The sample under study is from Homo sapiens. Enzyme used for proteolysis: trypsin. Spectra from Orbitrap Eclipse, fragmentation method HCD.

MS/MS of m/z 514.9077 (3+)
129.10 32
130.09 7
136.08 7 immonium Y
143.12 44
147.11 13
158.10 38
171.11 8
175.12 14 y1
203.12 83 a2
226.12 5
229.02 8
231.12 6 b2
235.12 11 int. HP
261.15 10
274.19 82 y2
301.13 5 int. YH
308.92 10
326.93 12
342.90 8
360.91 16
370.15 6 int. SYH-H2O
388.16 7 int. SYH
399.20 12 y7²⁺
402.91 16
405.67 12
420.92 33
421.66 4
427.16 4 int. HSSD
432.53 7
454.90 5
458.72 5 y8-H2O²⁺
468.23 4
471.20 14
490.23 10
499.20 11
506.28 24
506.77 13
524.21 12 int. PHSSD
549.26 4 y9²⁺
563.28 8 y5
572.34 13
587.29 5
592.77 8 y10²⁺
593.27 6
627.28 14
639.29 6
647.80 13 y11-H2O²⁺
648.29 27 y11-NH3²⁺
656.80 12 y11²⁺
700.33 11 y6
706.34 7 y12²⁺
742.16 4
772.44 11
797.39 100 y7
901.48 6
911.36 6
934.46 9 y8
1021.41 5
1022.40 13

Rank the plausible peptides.
#1 MVQSYHPHSSDVR (99%)